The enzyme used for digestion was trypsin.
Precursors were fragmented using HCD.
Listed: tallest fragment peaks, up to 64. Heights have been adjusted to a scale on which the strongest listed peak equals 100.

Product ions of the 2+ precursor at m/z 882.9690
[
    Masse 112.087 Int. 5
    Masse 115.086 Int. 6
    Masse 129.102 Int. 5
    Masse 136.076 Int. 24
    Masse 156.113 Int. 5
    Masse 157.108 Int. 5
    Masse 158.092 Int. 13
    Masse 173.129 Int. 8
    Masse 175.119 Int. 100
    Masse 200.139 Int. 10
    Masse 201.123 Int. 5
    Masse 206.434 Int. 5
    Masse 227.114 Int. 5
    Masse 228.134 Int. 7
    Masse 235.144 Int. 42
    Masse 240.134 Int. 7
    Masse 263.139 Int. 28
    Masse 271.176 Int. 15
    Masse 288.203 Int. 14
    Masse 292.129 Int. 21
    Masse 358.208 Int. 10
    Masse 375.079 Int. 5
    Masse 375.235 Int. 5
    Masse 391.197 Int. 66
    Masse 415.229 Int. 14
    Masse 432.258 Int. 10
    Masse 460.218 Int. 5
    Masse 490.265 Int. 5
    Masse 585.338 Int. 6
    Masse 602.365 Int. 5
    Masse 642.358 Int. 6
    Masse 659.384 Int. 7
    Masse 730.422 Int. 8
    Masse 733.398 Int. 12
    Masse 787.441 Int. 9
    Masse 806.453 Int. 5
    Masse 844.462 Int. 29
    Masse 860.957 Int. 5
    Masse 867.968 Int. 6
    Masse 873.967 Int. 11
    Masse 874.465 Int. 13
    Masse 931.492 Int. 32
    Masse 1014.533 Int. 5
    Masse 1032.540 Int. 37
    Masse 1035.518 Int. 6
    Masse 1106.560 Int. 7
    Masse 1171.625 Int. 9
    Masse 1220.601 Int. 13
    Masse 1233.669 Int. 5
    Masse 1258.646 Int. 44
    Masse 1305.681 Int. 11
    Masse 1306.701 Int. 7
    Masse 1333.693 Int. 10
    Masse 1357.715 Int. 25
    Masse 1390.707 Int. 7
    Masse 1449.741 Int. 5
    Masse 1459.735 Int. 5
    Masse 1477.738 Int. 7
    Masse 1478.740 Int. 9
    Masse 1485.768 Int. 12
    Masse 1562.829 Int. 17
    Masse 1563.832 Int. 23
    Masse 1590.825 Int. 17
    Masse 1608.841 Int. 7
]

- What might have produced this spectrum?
  VYQVSRTSGGAGGLGSLR [secure]

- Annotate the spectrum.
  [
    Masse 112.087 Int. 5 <Imm-R-NH3>
    Masse 115.086 Int. 6 <none>
    Masse 129.102 Int. 5 <none>
    Masse 136.076 Int. 24 <Imm-Y>
    Masse 156.113 Int. 5 <none>
    Masse 157.108 Int. 5 <y1-H2O>
    Masse 158.092 Int. 13 <y1-NH3>
    Masse 173.129 Int. 8 <int SL-CO>
    Masse 175.119 Int. 100 <y1>
    Masse 200.139 Int. 10 <int QV-CO>
    Masse 201.123 Int. 5 <int SL>
    Masse 206.434 Int. 5 <none>
    Masse 227.114 Int. 5 <none>
    Masse 228.134 Int. 7 <int QV>
    Masse 235.144 Int. 42 <a2>
    Masse 240.134 Int. 7 <none>
    Masse 263.139 Int. 28 <b2>
    Masse 271.176 Int. 15 <y2-NH3>
    Masse 288.203 Int. 14 <y2>
    Masse 292.129 Int. 21 <int YQ>
    Masse 358.208 Int. 10 <y3-NH3>
    Masse 375.079 Int. 5 <none>
    Masse 375.235 Int. 5 <y3>
    Masse 391.197 Int. 66 <b3>
    Masse 415.229 Int. 14 <y4-NH3>
    Masse 432.258 Int. 10 <y4>
    Masse 460.218 Int. 5 <none>
    Masse 490.265 Int. 5 <b4>
    Masse 585.338 Int. 6 <y6-NH3>
    Masse 602.365 Int. 5 <y6>
    Masse 642.358 Int. 6 <y7-NH3>
    Masse 659.384 Int. 7 <y7>
    Masse 730.422 Int. 8 <y8>
    Masse 733.398 Int. 12 <b6>
    Masse 787.441 Int. 9 <y9>
    Masse 806.453 Int. 5 <none>
    Masse 844.462 Int. 29 <y10>
    Masse 860.957 Int. 5 <none>
    Masse 867.968 Int. 6 <none>
    Masse 873.967 Int. 11 <parent-H2O^2>
    Masse 874.465 Int. 13 <parent-NH3^2>
    Masse 931.492 Int. 32 <y11>
    Masse 1014.533 Int. 5 <y12-H2O>
    Masse 1032.540 Int. 37 <y12>
    Masse 1035.518 Int. 6 <b10>
    Masse 1106.560 Int. 7 <b11>
    Masse 1171.625 Int. 9 <y13-NH3>
    Masse 1220.601 Int. 13 <b13>
    Masse 1233.669 Int. 5 <none>
    Masse 1258.646 Int. 44 <y14-NH3>
    Masse 1305.681 Int. 11 <none>
    Masse 1306.701 Int. 7 <none>
    Masse 1333.693 Int. 10 <b14>
    Masse 1357.715 Int. 25 <y15-NH3>
    Masse 1390.707 Int. 7 <b15>
    Masse 1449.741 Int. 5 <a16>
    Masse 1459.735 Int. 5 <b16-H2O>
    Masse 1477.738 Int. 7 <b16>
    Masse 1478.740 Int. 9 <b16 M+1>
    Masse 1485.768 Int. 12 <y16-NH3>
    Masse 1562.829 Int. 17 <a17>
    Masse 1563.832 Int. 23 <a17 M+1>
    Masse 1590.825 Int. 17 <b17>
    Masse 1608.841 Int. 7 <none>
]

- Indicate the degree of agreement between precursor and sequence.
  Referenced to the computed m/z of 882.9712, the error is -2.5 ppm.

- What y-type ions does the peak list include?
  y1, y2, y3, y4, y6, y7, y8, y9, y10, y11 and y12.